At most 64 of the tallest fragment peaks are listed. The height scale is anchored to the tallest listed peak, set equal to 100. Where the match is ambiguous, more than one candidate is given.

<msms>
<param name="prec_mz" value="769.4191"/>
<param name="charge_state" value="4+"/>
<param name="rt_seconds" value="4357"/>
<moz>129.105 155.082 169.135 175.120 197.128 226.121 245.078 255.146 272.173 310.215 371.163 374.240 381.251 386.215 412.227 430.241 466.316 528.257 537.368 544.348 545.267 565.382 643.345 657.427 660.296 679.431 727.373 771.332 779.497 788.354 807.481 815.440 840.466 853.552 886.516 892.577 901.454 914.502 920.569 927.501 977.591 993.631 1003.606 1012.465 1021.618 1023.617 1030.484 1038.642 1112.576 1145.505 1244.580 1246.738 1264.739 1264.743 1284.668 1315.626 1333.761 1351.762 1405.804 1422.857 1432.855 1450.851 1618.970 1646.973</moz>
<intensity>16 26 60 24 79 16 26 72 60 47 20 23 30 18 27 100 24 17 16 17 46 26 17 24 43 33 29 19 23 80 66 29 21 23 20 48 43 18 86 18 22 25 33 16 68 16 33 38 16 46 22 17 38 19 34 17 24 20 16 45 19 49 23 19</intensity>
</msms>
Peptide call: RPIVVNQITKDSVPVLAVDEIQDDGTPR (confident)
Elemental formula: C133H224N38O45
Calculated mass: 3073.6408 Da
Mass error: +2.1 ppm
Intensity explained: 67%
Bonds covered: 20 of 27
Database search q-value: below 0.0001
Observed mass: 3073.647 Da
Stretches of unproven order: R1-V4, K10-D11, P14-V15, E20-I21, G25-T26
Peak annotations: 430.241 = y4; 920.569 = b8; 788.354 = y7; 197.128 = internal VP; 255.146 = y2-NH3; 1021.618 = b9; 807.481 = b7; 169.135 = internal VP-CO; 272.173 = y2; 1450.851 = b13; 892.577 = a8; 310.215 = internal PIV; 1145.505 = y10; 545.267 = y5; 660.296 = y6; 1264.739 = b11; 679.431 = b6; 1003.606 = b9-H2O; 1030.484 = y9; 381.251 = internal PVLA; 412.227 = y4-H2O; 565.382 = b5; 245.078 = internal DE; 1333.761 = b12-H2O; 466.316 = b4; 175.120 = y1; 1618.970 = a15; 1244.580 = y11; 1351.762 = b12; 771.332 = y7-NH3; 1646.973 = b15; 1315.626 = y12; 1246.738 = b11-H2O; 1012.465 = y9-H2O

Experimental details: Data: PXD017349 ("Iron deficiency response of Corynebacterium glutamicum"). organism=Corynebacterium glutamicum ATCC 13032. Peptides were produced with trypsin as the protease. Instrument of acquisition: TripleTOF 6600.